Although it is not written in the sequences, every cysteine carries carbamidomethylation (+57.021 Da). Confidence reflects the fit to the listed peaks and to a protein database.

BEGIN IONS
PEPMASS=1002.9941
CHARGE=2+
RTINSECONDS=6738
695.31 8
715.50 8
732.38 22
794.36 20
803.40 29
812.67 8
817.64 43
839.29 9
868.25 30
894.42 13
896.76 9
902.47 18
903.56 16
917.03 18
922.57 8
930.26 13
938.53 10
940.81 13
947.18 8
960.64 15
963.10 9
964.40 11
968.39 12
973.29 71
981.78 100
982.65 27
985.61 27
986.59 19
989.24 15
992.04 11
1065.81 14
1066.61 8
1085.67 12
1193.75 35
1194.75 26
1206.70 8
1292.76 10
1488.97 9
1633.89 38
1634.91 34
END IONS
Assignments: 695.31 is b8-H2O | 715.50 is y6-NH3 | 732.38 is y6 | 794.36 is b9-H2O | 803.40 is y7 | 812.67 is b9 | 817.64 is y15²⁺ | 868.25 is y16²⁺ | 902.47 is y8 | 922.57 is b11-H2O | 1065.81 is y9 | 1066.61 is y9+i | 1085.67 is b12-H2O | 1193.75 is y11 | 1194.75 is y11+i | 1292.76 is y12 | 1488.97 is b16 | 1633.89 is y15 | 1634.91 is y15+i
Interpretation: AGAATPEDVGAYVASQLQEK (prob. 99%)
Elemental formula: C86H137N23O32
Error: -3.2 ppm
Matched intensity: 47%
Bond coverage: 9 of 19
Protein's organism: Bacillus subtilis
Stretches of unproven order: A1-A4, P6-D8, G10-A11, S15-Q16, L17-K20

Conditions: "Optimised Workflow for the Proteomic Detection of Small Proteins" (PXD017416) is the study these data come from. Sample organism: Bacillus subtilis subsp. subtilis str. 168. The proteins underwent trypsin digestion. The peptide ions were fragmented by CID. Fragments were measured at unit resolution, so match them within 0.5 m/z.